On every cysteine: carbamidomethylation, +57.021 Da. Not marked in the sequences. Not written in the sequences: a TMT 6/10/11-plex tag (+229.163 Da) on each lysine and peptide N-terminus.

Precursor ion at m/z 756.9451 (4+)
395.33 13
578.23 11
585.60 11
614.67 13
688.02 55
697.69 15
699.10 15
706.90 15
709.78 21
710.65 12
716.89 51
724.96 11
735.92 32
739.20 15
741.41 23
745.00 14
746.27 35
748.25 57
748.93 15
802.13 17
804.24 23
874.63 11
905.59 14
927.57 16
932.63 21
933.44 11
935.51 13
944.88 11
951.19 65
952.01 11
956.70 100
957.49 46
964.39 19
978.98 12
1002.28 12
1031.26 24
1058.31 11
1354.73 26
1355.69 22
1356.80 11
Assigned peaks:
699.10  y11^2
804.24  y13^2 +PL
1031.26  y15^2 +PK
688.02  y15^3
716.89  y16^3 +S
874.63  y21^3
578.23  b4
964.39  b8
709.78  b10^2 +PK
935.51  b14^2
978.98  b15^2 +S
951.19  b22^3
1354.73  y22^2 or b20^2
Candidates:
1. SSSSTPTSPKPLLQSPKPSLAAR, 0.99
Modified residues: only the fixed ones | Formula: C125[13C]12H233N32[15N]3O40 | Intensity explained: 37% | From protein: F-actin-uncapping protein LRRC16A (CARMIL1, Q5VZK9) | Taxon: Homo sapiens | Order not fixed by the main ion series: S1-S2, T5-T7, P9-K10, P11-L12, L13-Q14, P16-A22

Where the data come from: Sample source (organism): Homo sapiens. For digestion, trypsin was used. Instrument used: Orbitrap Fusion Lumos. Fragmentation used: CID. Low-resolution MS/MS; allow 0.5 m/z on fragment masses.